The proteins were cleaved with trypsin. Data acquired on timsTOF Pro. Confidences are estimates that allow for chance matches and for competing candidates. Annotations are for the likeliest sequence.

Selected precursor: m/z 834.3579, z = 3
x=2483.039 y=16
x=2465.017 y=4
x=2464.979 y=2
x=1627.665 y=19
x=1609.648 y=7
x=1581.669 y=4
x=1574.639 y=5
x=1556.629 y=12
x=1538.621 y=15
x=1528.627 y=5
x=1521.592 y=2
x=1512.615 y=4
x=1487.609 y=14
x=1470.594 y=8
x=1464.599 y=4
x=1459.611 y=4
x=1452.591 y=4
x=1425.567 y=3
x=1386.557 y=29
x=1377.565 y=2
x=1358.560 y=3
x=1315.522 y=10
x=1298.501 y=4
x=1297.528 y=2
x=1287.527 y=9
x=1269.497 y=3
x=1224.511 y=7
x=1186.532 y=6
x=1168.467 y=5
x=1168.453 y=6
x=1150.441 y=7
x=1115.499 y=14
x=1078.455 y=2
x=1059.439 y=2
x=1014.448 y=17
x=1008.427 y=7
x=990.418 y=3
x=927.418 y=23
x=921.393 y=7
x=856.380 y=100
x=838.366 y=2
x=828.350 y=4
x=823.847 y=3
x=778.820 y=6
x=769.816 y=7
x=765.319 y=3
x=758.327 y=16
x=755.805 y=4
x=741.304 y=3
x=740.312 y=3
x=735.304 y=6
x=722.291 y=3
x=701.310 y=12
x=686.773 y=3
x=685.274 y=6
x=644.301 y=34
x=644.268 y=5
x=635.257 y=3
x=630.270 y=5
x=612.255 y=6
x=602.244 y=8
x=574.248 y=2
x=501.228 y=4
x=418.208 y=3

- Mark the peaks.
  y3 (418.21); y5 (644.30); y7 (856.38); y8 (927.42); y9 (1014.45); y10 (1115.50); y11 (1186.53); b4 (501.23); b5 (630.27); b6 (758.33); b7 (921.39); b8 (1008.43); b9 (1168.45); b10 (1315.52); b11 (1386.56); b12 (1487.61); b13 (1574.64); y7-H2O (838.37); b5-H2O (612.26); b6-H2O (740.31); b6-NH3 (741.30); b8-H2O (990.42); b9-H2O (1150.44); b10-NH3 (1298.50); b11-NH3++ (685.27); b12-H2O++ (735.30); b13-H2O (1556.63); b13-H2O++ (778.82); b14-H2O (1627.67); a10 (1287.53); a11 (1358.56); a12 (1459.61); precursor-H2O+++ (828.35); internal-PDPEY (602.24); internal-PDPEYV (701.31)

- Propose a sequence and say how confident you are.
  1) NKEEEQYSC(cam)FATSAPDPEYVH - 99%